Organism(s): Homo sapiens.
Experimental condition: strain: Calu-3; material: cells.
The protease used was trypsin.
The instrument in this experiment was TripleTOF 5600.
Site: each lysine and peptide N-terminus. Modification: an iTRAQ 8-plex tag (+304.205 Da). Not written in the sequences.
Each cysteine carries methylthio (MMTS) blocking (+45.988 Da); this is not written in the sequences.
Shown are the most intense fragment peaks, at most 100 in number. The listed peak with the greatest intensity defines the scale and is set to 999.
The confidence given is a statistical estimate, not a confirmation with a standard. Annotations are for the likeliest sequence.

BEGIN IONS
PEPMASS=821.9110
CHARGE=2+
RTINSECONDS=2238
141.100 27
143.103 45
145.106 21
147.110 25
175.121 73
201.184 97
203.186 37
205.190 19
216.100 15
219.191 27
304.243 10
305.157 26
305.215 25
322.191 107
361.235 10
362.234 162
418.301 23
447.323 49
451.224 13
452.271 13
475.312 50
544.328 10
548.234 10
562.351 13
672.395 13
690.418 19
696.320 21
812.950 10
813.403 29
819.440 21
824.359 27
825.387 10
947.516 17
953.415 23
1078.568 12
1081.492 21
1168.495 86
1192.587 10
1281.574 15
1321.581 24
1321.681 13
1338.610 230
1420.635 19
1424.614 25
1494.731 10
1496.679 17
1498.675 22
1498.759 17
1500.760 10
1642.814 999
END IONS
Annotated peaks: 175.121 y(1)+, 305.157 y(2)-NH3+, 305.215 intact tag, 322.191 y(2)+, 362.234 b(1)+, 447.323 a(2)+, 451.224 y(3)+, 475.312 b(2)+, 562.351 b(3)+, 672.395 b(4)-H2O+, 690.418 b(4)+, 696.320 y(5)+, 813.403 p-NH3++, 819.440 b(5)+, 824.359 y(6)+, 947.516 b(6)+, 953.415 y(7)+, 1078.568 b(7)+, 1081.492 y(8)+, 1168.495 y(9)+, 1192.587 b(8)+, 1281.574 y(10)+, 1642.814 p+
Call: GISQEQMNEFR (99%)
PTMs: only the fixed ones | Error: -0.8 ppm | Explained intensity: 70% | Source protein: Alpha-actinin-1 (ACTN1, P12814) | Residues: 742-752 | Protein's organism: Homo sapiens | Residues the ladder does not order: none